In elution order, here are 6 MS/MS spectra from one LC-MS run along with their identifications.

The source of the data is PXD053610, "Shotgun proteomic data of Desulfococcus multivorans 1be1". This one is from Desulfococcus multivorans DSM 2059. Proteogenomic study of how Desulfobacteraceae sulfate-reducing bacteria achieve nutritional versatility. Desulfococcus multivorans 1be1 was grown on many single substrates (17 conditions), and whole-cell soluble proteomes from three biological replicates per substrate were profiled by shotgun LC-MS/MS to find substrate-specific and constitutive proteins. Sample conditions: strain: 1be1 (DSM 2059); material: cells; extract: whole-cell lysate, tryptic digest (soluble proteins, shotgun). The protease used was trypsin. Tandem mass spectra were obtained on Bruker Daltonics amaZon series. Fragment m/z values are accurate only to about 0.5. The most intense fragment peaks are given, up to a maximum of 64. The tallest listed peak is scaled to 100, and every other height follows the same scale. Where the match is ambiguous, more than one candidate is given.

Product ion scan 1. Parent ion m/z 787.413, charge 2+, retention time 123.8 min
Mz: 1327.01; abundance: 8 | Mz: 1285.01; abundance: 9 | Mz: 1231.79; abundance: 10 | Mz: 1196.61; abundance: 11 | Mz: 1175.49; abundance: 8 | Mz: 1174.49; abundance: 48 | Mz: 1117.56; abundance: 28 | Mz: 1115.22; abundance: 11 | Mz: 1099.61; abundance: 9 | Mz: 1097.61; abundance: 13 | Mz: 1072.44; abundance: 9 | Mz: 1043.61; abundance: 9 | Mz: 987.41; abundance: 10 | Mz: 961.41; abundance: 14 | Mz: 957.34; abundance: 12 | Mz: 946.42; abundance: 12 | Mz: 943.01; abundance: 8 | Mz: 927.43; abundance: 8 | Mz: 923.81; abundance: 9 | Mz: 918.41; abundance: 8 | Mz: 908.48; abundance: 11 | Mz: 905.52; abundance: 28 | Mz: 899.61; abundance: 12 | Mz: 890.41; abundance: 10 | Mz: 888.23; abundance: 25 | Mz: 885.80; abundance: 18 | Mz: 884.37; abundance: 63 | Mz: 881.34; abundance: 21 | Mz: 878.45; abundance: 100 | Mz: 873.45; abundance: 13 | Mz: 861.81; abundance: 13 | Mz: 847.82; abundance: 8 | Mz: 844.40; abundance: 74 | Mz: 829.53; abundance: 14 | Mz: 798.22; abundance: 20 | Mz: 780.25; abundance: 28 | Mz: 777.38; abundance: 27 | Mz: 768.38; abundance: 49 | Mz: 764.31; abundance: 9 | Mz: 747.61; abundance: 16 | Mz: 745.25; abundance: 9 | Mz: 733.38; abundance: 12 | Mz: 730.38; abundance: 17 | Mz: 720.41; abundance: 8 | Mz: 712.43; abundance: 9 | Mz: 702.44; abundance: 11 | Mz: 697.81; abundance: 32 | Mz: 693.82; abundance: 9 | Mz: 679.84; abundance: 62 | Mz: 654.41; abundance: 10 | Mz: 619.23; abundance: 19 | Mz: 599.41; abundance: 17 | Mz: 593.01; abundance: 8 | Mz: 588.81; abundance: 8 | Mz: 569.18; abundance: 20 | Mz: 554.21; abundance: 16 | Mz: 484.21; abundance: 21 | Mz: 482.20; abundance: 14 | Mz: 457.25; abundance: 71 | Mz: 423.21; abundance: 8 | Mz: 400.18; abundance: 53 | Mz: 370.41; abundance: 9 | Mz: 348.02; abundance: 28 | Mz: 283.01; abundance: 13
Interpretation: GMTVLDLGC(+57.02)GIGGPAR [98%]
Calculated mass: 1572.7752 Da
Matched intensity: 28%
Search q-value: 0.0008
Organism: Desulfococcus multivorans
Annotation:
Mz: 1327.01; abundance: 8; annotation: ? | Mz: 1285.01; abundance: 9; annotation: ? | Mz: 1231.79; abundance: 10; annotation: ? | Mz: 1196.61; abundance: 11; annotation: ? | Mz: 1175.49; abundance: 8; annotation: b12 isotope | Mz: 1174.49; abundance: 48; annotation: b12 | Mz: 1117.56; abundance: 28; annotation: b11 | Mz: 1115.22; abundance: 11; annotation: ? | Mz: 1099.61; abundance: 9; annotation: b11-H2O | Mz: 1097.61; abundance: 13; annotation: ? | Mz: 1072.44; abundance: 9; annotation: y11 | Mz: 1043.61; abundance: 9; annotation: ? | Mz: 987.41; abundance: 10; annotation: ? | Mz: 961.41; abundance: 14; annotation: ? | Mz: 957.34; abundance: 12; annotation: y10 | Mz: 946.42; abundance: 12; annotation: ? | Mz: 943.01; abundance: 8; annotation: ? | Mz: 927.43; abundance: 8; annotation: ? | Mz: 923.81; abundance: 9; annotation: ? | Mz: 918.41; abundance: 8; annotation: ? | Mz: 908.48; abundance: 11; annotation: ? | Mz: 905.52; abundance: 28; annotation: ? | Mz: 899.61; abundance: 12; annotation: ? | Mz: 890.41; abundance: 10; annotation: ? | Mz: 888.23; abundance: 25; annotation: ? | Mz: 885.80; abundance: 18; annotation: ? | Mz: 884.37; abundance: 63; annotation: ? | Mz: 881.34; abundance: 21; annotation: ? | Mz: 878.45; abundance: 100; annotation: ? | Mz: 873.45; abundance: 13; annotation: ? | Mz: 861.81; abundance: 13; annotation: ? | Mz: 847.82; abundance: 8; annotation: ? | Mz: 844.40; abundance: 74; annotation: y9 | Mz: 829.53; abundance: 14; annotation: ? | Mz: 798.22; abundance: 20; annotation: ? | Mz: 780.25; abundance: 28; annotation: ? | Mz: 777.38; abundance: 27; annotation: ? | Mz: 768.38; abundance: 49; annotation: ? | Mz: 764.31; abundance: 9; annotation: ? | Mz: 747.61; abundance: 16; annotation: ? | Mz: 745.25; abundance: 9; annotation: ? | Mz: 733.38; abundance: 12; annotation: ? | Mz: 730.38; abundance: 17; annotation: b7 | Mz: 720.41; abundance: 8; annotation: ? | Mz: 712.43; abundance: 9; annotation: b7-H2O | Mz: 702.44; abundance: 11; annotation: a7 | Mz: 697.81; abundance: 32; annotation: ? | Mz: 693.82; abundance: 9; annotation: ? | Mz: 679.84; abundance: 62; annotation: ? | Mz: 654.41; abundance: 10; annotation: ? | Mz: 619.23; abundance: 19; annotation: ? | Mz: 599.41; abundance: 17; annotation: ? | Mz: 593.01; abundance: 8; annotation: ? | Mz: 588.81; abundance: 8; annotation: ? | Mz: 569.18; abundance: 20; annotation: ? | Mz: 554.21; abundance: 16; annotation: ? | Mz: 484.21; abundance: 21; annotation: b5-H2O | Mz: 482.20; abundance: 14; annotation: ? | Mz: 457.25; abundance: 71; annotation: y5 | Mz: 423.21; abundance: 8; annotation: ? | Mz: 400.18; abundance: 53; annotation: y4 | Mz: 370.41; abundance: 9; annotation: ? | Mz: 348.02; abundance: 28; annotation: ? | Mz: 283.01; abundance: 13; annotation: ?

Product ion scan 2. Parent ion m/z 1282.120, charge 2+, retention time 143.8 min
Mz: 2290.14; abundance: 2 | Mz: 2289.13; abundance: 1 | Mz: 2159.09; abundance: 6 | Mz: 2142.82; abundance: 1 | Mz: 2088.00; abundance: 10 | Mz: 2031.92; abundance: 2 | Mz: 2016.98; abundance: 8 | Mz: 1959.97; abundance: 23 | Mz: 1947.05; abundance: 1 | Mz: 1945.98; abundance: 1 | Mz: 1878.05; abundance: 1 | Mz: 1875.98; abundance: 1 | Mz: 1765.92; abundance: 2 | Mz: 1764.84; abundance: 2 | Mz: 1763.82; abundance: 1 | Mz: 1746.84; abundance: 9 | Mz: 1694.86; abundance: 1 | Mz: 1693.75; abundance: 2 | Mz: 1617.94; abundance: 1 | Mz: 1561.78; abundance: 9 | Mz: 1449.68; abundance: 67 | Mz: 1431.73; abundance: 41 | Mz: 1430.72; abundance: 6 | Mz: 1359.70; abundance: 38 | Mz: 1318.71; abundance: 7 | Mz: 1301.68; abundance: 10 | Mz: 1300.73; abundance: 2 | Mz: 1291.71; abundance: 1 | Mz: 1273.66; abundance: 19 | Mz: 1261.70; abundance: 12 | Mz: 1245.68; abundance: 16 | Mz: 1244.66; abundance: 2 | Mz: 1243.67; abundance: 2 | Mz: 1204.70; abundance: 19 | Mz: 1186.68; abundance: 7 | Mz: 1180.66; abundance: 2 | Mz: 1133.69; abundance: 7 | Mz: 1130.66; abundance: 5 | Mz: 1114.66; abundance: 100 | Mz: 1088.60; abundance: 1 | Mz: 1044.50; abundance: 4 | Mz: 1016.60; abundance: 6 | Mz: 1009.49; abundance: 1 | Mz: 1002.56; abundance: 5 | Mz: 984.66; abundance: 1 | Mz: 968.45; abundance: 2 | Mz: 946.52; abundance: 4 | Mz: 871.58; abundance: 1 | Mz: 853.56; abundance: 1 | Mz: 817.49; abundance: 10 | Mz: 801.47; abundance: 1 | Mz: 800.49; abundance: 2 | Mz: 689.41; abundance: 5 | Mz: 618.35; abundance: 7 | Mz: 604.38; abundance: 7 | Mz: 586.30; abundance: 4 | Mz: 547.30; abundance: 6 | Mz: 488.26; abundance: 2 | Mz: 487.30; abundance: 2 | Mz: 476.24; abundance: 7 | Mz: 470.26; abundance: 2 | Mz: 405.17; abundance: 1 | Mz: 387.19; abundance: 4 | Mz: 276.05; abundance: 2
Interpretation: FGVSAAAPVAMMAGGMPAEGAAAAAEEK [99%]
Calculated mass: 2562.1917 Da
Matched intensity: 87%
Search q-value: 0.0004
Organism: Desulfococcus multivorans
Annotation:
Mz: 2290.14; abundance: 2; annotation: ? | Mz: 2289.13; abundance: 1; annotation: ? | Mz: 2159.09; abundance: 6; annotation: b25 | Mz: 2142.82; abundance: 1; annotation: ? | Mz: 2088.00; abundance: 10; annotation: b24 | Mz: 2031.92; abundance: 2; annotation: ? | Mz: 2016.98; abundance: 8; annotation: b23 | Mz: 1959.97; abundance: 23; annotation: y21 | Mz: 1947.05; abundance: 1; annotation: b22 isotope | Mz: 1945.98; abundance: 1; annotation: b22 | Mz: 1878.05; abundance: 1; annotation: ? | Mz: 1875.98; abundance: 1; annotation: ? | Mz: 1765.92; abundance: 2; annotation: ? | Mz: 1764.84; abundance: 2; annotation: ? | Mz: 1763.82; abundance: 1; annotation: ? | Mz: 1746.84; abundance: 9; annotation: b19 | Mz: 1694.86; abundance: 1; annotation: ? | Mz: 1693.75; abundance: 2; annotation: ? | Mz: 1617.94; abundance: 1; annotation: ? | Mz: 1561.78; abundance: 9; annotation: y17 | Mz: 1449.68; abundance: 67; annotation: b16 | Mz: 1431.73; abundance: 41; annotation: b16-H2O | Mz: 1430.72; abundance: 6; annotation: y16 | Mz: 1359.70; abundance: 38; annotation: y15 | Mz: 1318.71; abundance: 7; annotation: b15 | Mz: 1301.68; abundance: 10; annotation: b15-NH3 | Mz: 1300.73; abundance: 2; annotation: b15-H2O | Mz: 1291.71; abundance: 1; annotation: ? | Mz: 1273.66; abundance: 19; annotation: ? | Mz: 1261.70; abundance: 12; annotation: b14 | Mz: 1245.68; abundance: 16; annotation: y13 | Mz: 1244.66; abundance: 2; annotation: ? | Mz: 1243.67; abundance: 2; annotation: b14-H2O | Mz: 1204.70; abundance: 19; annotation: b13 | Mz: 1186.68; abundance: 7; annotation: b13-H2O | Mz: 1180.66; abundance: 2; annotation: ? | Mz: 1133.69; abundance: 7; annotation: b12 | Mz: 1130.66; abundance: 5; annotation: y25++ | Mz: 1114.66; abundance: 100; annotation: y12 | Mz: 1088.60; abundance: 1; annotation: ? | Mz: 1044.50; abundance: 4; annotation: ? | Mz: 1016.60; abundance: 6; annotation: ? | Mz: 1009.49; abundance: 1; annotation: ? | Mz: 1002.56; abundance: 5; annotation: b11 | Mz: 984.66; abundance: 1; annotation: ? | Mz: 968.45; abundance: 2; annotation: ? | Mz: 946.52; abundance: 4; annotation: y10 | Mz: 871.58; abundance: 1; annotation: b10 | Mz: 853.56; abundance: 1; annotation: b10-H2O | Mz: 817.49; abundance: 10; annotation: y9 | Mz: 801.47; abundance: 1; annotation: ? | Mz: 800.49; abundance: 2; annotation: ? | Mz: 689.41; abundance: 5; annotation: y7 | Mz: 618.35; abundance: 7; annotation: y6 | Mz: 604.38; abundance: 7; annotation: b7 | Mz: 586.30; abundance: 4; annotation: b7-H2O | Mz: 547.30; abundance: 6; annotation: y5 | Mz: 488.26; abundance: 2; annotation: ? | Mz: 487.30; abundance: 2; annotation: ? | Mz: 476.24; abundance: 7; annotation: y4 | Mz: 470.26; abundance: 2; annotation: ? | Mz: 405.17; abundance: 1; annotation: ? | Mz: 387.19; abundance: 4; annotation: y3-H2O | Mz: 276.05; abundance: 2; annotation: ?

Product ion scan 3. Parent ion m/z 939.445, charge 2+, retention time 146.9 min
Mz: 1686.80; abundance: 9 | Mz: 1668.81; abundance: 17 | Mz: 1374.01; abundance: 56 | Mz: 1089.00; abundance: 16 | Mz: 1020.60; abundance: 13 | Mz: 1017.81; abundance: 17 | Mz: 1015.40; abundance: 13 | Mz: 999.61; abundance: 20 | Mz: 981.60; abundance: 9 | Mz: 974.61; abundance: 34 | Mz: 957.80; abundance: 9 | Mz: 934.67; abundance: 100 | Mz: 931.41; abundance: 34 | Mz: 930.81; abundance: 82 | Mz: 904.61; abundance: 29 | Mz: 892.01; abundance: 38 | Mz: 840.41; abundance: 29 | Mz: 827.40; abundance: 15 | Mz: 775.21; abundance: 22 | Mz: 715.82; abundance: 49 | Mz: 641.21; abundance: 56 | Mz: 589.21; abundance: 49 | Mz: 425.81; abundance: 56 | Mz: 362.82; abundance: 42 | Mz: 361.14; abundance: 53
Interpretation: QATFGLNEIEGEDIWR [90%]
Calculated mass: 1876.8955 Da
Matched intensity: 52%
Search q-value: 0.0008
Organism: Desulfococcus multivorans
Annotation:
Mz: 1686.80; abundance: 9; annotation: b15-NH3 | Mz: 1668.81; abundance: 17; annotation: ? | Mz: 1374.01; abundance: 56; annotation: y11 | Mz: 1089.00; abundance: 16; annotation: ? | Mz: 1020.60; abundance: 13; annotation: ? | Mz: 1017.81; abundance: 17; annotation: y8 | Mz: 1015.40; abundance: 13; annotation: ? | Mz: 999.61; abundance: 20; annotation: y8-H2O | Mz: 981.60; abundance: 9; annotation: ? | Mz: 974.61; abundance: 34; annotation: b9 | Mz: 957.80; abundance: 9; annotation: ? | Mz: 934.67; abundance: 100; annotation: ? | Mz: 931.41; abundance: 34; annotation: prec-NH3++ | Mz: 930.81; abundance: 82; annotation: prec-H2O++ | Mz: 904.61; abundance: 29; annotation: y7 | Mz: 892.01; abundance: 38; annotation: ? | Mz: 840.41; abundance: 29; annotation: ? | Mz: 827.40; abundance: 15; annotation: ? | Mz: 775.21; abundance: 22; annotation: y6 | Mz: 715.82; abundance: 49; annotation: y12++ | Mz: 641.21; abundance: 56; annotation: ? | Mz: 589.21; abundance: 49; annotation: y4 | Mz: 425.81; abundance: 56; annotation: ? | Mz: 362.82; abundance: 42; annotation: ? | Mz: 361.14; abundance: 53; annotation: y2

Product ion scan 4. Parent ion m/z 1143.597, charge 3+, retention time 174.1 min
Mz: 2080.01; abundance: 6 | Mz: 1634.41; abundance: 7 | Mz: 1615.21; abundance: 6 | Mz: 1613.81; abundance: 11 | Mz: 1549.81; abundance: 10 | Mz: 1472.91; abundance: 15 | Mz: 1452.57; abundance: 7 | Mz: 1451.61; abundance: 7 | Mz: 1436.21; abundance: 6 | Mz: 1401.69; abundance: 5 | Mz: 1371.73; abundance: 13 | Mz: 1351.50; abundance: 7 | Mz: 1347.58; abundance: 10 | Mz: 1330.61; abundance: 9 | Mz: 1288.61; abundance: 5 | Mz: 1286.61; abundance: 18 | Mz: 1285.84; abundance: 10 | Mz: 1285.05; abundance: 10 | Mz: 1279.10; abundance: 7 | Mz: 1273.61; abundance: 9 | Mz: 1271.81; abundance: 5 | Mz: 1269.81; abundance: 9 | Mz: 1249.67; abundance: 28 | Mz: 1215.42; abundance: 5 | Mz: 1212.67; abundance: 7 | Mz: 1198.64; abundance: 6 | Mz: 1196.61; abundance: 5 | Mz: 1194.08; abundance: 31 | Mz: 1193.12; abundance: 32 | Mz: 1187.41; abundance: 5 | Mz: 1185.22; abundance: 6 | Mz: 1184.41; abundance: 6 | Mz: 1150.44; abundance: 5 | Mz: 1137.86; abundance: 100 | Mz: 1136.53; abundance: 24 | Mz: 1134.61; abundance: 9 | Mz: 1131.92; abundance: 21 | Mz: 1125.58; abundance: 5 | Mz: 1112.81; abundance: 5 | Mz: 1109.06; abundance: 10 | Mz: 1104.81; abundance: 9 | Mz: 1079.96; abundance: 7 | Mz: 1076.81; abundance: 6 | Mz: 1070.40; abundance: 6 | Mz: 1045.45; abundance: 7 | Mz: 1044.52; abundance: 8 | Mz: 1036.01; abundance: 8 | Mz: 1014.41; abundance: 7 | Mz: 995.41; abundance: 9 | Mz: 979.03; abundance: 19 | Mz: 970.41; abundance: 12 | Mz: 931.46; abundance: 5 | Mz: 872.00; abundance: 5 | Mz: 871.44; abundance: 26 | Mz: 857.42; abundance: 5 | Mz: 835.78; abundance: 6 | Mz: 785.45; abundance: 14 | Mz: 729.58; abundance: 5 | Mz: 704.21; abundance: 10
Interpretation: AGDIAVTTMALLDEANTATYGHPEISQVNIGAGK [90%]
Calculated mass: 3427.6929 Da
Matched intensity: 55%
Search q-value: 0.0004
Organism: Desulfococcus multivorans
Annotation:
Mz: 2080.01; abundance: 6; annotation: b21 | Mz: 1634.41; abundance: 7; annotation: ? | Mz: 1615.21; abundance: 6; annotation: ? | Mz: 1613.81; abundance: 11; annotation: ? | Mz: 1549.81; abundance: 10; annotation: ? | Mz: 1472.91; abundance: 15; annotation: b15 | Mz: 1452.57; abundance: 7; annotation: ? | Mz: 1451.61; abundance: 7; annotation: y28++ | Mz: 1436.21; abundance: 6; annotation: ? | Mz: 1401.69; abundance: 5; annotation: b14 | Mz: 1371.73; abundance: 13; annotation: ? | Mz: 1351.50; abundance: 7; annotation: ? | Mz: 1347.58; abundance: 10; annotation: ? | Mz: 1330.61; abundance: 9; annotation: ? | Mz: 1288.61; abundance: 5; annotation: ? | Mz: 1286.61; abundance: 18; annotation: ? | Mz: 1285.84; abundance: 10; annotation: ? | Mz: 1285.05; abundance: 10; annotation: y25++ | Mz: 1279.10; abundance: 7; annotation: ? | Mz: 1273.61; abundance: 9; annotation: ? | Mz: 1271.81; abundance: 5; annotation: ? | Mz: 1269.81; abundance: 9; annotation: b25-H2O++ | Mz: 1249.67; abundance: 28; annotation: y24++ | Mz: 1215.42; abundance: 5; annotation: ? | Mz: 1212.67; abundance: 7; annotation: y12 | Mz: 1198.64; abundance: 6; annotation: ? | Mz: 1196.61; abundance: 5; annotation: ? | Mz: 1194.08; abundance: 31; annotation: ? | Mz: 1193.12; abundance: 32; annotation: y23++ | Mz: 1187.41; abundance: 5; annotation: ? | Mz: 1185.22; abundance: 6; annotation: ? | Mz: 1184.41; abundance: 6; annotation: ? | Mz: 1150.44; abundance: 5; annotation: ? | Mz: 1137.86; abundance: 100; annotation: prec-H2O+++ | Mz: 1136.53; abundance: 24; annotation: y22++ | Mz: 1134.61; abundance: 9; annotation: ? | Mz: 1131.92; abundance: 21; annotation: ? | Mz: 1125.58; abundance: 5; annotation: ? | Mz: 1112.81; abundance: 5; annotation: ? | Mz: 1109.06; abundance: 10; annotation: b22++ | Mz: 1104.81; abundance: 9; annotation: ? | Mz: 1079.96; abundance: 7; annotation: ? | Mz: 1076.81; abundance: 6; annotation: ? | Mz: 1070.40; abundance: 6; annotation: ? | Mz: 1045.45; abundance: 7; annotation: b11 isotope | Mz: 1044.52; abundance: 8; annotation: b11 | Mz: 1036.01; abundance: 8; annotation: ? | Mz: 1014.41; abundance: 7; annotation: y20++ | Mz: 995.41; abundance: 9; annotation: ? | Mz: 979.03; abundance: 19; annotation: y19++ | Mz: 970.41; abundance: 12; annotation: y19-H2O++ or y19-NH3++ | Mz: 931.46; abundance: 5; annotation: b10 | Mz: 872.00; abundance: 5; annotation: ? | Mz: 871.44; abundance: 26; annotation: y17++ | Mz: 857.42; abundance: 5; annotation: y25+++ | Mz: 835.78; abundance: 6; annotation: ? | Mz: 785.45; abundance: 14; annotation: y15++ | Mz: 729.58; abundance: 5; annotation: b8 | Mz: 704.21; abundance: 10; annotation: y14++

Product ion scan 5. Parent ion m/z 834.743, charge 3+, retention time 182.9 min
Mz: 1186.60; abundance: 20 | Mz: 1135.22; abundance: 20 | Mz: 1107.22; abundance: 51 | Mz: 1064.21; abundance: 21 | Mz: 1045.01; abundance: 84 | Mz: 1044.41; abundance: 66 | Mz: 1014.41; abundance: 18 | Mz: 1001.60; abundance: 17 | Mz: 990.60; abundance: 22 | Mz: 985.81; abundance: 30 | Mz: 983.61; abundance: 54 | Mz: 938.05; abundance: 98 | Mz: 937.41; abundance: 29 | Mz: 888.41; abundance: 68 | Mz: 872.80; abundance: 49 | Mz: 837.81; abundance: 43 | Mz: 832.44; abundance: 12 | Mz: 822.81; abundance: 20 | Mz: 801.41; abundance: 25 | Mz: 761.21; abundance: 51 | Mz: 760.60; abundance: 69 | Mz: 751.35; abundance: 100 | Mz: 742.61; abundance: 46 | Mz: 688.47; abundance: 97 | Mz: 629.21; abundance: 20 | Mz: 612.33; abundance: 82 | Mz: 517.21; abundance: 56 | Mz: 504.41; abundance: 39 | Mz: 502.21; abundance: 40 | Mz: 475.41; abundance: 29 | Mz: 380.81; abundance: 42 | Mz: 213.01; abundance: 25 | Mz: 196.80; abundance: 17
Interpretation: TTDVTGILSLPEGVEMVMPGDNVK [90%]
Calculated mass: 2501.2393 Da
Matched intensity: 42%
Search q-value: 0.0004
Organism: Desulfococcus multivorans
Annotation:
Mz: 1186.60; abundance: 20; annotation: ? | Mz: 1135.22; abundance: 20; annotation: ? | Mz: 1107.22; abundance: 51; annotation: ? | Mz: 1064.21; abundance: 21; annotation: ? | Mz: 1045.01; abundance: 84; annotation: ? | Mz: 1044.41; abundance: 66; annotation: ? | Mz: 1014.41; abundance: 18; annotation: b20++ | Mz: 1001.60; abundance: 17; annotation: b10 | Mz: 990.60; abundance: 22; annotation: y9 | Mz: 985.81; abundance: 30; annotation: ? | Mz: 983.61; abundance: 54; annotation: b10-H2O | Mz: 938.05; abundance: 98; annotation: ? | Mz: 937.41; abundance: 29; annotation: b18++ | Mz: 888.41; abundance: 68; annotation: b9 | Mz: 872.80; abundance: 49; annotation: ? | Mz: 837.81; abundance: 43; annotation: ? | Mz: 832.44; abundance: 12; annotation: ? | Mz: 822.81; abundance: 20; annotation: b16++ | Mz: 801.41; abundance: 25; annotation: b8 | Mz: 761.21; abundance: 51; annotation: ? | Mz: 760.60; abundance: 69; annotation: y7 | Mz: 751.35; abundance: 100; annotation: y14++ | Mz: 742.61; abundance: 46; annotation: ? | Mz: 688.47; abundance: 97; annotation: b7 | Mz: 629.21; abundance: 20; annotation: y6 or y12-H2O++ | Mz: 612.33; abundance: 82; annotation: ? | Mz: 517.21; abundance: 56; annotation: ? | Mz: 504.41; abundance: 39; annotation: ? | Mz: 502.21; abundance: 40; annotation: ? | Mz: 475.41; abundance: 29; annotation: y4 | Mz: 380.81; abundance: 42; annotation: y7++ | Mz: 213.01; abundance: 25; annotation: ? | Mz: 196.80; abundance: 17; annotation: ?

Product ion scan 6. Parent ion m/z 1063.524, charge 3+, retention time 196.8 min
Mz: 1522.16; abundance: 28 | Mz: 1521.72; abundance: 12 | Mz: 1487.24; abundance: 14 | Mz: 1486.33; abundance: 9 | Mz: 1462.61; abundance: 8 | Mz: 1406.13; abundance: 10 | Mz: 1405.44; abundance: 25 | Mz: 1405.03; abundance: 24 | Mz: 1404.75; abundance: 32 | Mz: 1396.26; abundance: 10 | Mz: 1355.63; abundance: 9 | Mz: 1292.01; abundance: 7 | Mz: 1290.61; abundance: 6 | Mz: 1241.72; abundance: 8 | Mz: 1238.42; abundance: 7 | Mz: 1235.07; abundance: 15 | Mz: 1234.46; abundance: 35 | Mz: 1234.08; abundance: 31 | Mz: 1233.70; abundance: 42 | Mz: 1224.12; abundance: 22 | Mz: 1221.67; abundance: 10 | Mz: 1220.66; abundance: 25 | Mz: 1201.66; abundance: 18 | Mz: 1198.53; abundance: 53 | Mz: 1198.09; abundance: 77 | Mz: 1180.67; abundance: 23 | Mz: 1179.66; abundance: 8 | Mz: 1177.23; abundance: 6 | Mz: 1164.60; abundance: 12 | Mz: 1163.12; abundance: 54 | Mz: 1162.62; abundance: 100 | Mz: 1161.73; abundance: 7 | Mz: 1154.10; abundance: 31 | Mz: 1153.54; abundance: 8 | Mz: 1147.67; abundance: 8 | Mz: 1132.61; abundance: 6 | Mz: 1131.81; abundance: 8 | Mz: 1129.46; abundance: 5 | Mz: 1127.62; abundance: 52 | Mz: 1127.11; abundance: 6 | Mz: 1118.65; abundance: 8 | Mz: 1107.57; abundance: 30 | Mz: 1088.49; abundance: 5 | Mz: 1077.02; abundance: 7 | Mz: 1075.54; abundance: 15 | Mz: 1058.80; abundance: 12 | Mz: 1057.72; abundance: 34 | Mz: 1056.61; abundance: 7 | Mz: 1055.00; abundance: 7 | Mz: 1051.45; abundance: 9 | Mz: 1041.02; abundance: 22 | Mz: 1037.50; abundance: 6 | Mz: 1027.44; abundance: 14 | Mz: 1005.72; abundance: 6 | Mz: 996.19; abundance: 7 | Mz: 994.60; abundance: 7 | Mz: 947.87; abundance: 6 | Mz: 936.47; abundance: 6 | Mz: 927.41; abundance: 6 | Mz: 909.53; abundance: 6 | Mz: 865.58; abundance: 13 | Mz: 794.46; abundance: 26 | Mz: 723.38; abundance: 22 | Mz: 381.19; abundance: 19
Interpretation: GRFPLMSAIDLPFGYTSGVAATAAANEVYAK [99%]
Calculated mass: 3187.6012 Da
Matched intensity: 45%
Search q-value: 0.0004
Organism: Desulfococcus multivorans
Annotation:
Mz: 1522.16; abundance: 28; annotation: b30++ | Mz: 1521.72; abundance: 12; annotation: ? | Mz: 1487.24; abundance: 14; annotation: ? | Mz: 1486.33; abundance: 9; annotation: b29++ | Mz: 1462.61; abundance: 8; annotation: ? | Mz: 1406.13; abundance: 10; annotation: ? | Mz: 1405.44; abundance: 25; annotation: ? | Mz: 1405.03; abundance: 24; annotation: ? | Mz: 1404.75; abundance: 32; annotation: b28++ | Mz: 1396.26; abundance: 10; annotation: ? | Mz: 1355.63; abundance: 9; annotation: b27++ | Mz: 1292.01; abundance: 7; annotation: ? | Mz: 1290.61; abundance: 6; annotation: b26++ | Mz: 1241.72; abundance: 8; annotation: ? | Mz: 1238.42; abundance: 7; annotation: ? | Mz: 1235.07; abundance: 15; annotation: ? | Mz: 1234.46; abundance: 35; annotation: ? | Mz: 1234.08; abundance: 31; annotation: ? | Mz: 1233.70; abundance: 42; annotation: b25++ | Mz: 1224.12; abundance: 22; annotation: ? | Mz: 1221.67; abundance: 10; annotation: ? | Mz: 1220.66; abundance: 25; annotation: ? | Mz: 1201.66; abundance: 18; annotation: b11 | Mz: 1198.53; abundance: 53; annotation: ? | Mz: 1198.09; abundance: 77; annotation: b24++ | Mz: 1180.67; abundance: 23; annotation: ? | Mz: 1179.66; abundance: 8; annotation: y12 | Mz: 1177.23; abundance: 6; annotation: ? | Mz: 1164.60; abundance: 12; annotation: ? | Mz: 1163.12; abundance: 54; annotation: ? | Mz: 1162.62; abundance: 100; annotation: b23++ | Mz: 1161.73; abundance: 7; annotation: y12-H2O | Mz: 1154.10; abundance: 31; annotation: ? | Mz: 1153.54; abundance: 8; annotation: b23-H2O++ | Mz: 1147.67; abundance: 8; annotation: ? | Mz: 1132.61; abundance: 6; annotation: ? | Mz: 1131.81; abundance: 8; annotation: ? | Mz: 1129.46; abundance: 5; annotation: ? | Mz: 1127.62; abundance: 52; annotation: ? | Mz: 1127.11; abundance: 6; annotation: b22++ | Mz: 1118.65; abundance: 8; annotation: ? | Mz: 1107.57; abundance: 30; annotation: ? | Mz: 1088.49; abundance: 5; annotation: b10 | Mz: 1077.02; abundance: 7; annotation: ? | Mz: 1075.54; abundance: 15; annotation: ? | Mz: 1058.80; abundance: 12; annotation: ? | Mz: 1057.72; abundance: 34; annotation: prec-H2O+++ | Mz: 1056.61; abundance: 7; annotation: ? | Mz: 1055.00; abundance: 7; annotation: ? | Mz: 1051.45; abundance: 9; annotation: y21++ | Mz: 1041.02; abundance: 22; annotation: b20++ | Mz: 1037.50; abundance: 6; annotation: y10 | Mz: 1027.44; abundance: 14; annotation: ? | Mz: 1005.72; abundance: 6; annotation: b19++ | Mz: 996.19; abundance: 7; annotation: ? | Mz: 994.60; abundance: 7; annotation: y20++ | Mz: 947.87; abundance: 6; annotation: ? | Mz: 936.47; abundance: 6; annotation: y9 | Mz: 927.41; abundance: 6; annotation: b17++ | Mz: 909.53; abundance: 6; annotation: ? | Mz: 865.58; abundance: 13; annotation: y8 | Mz: 794.46; abundance: 26; annotation: y7 | Mz: 723.38; abundance: 22; annotation: y6 | Mz: 381.19; abundance: 19; annotation: y3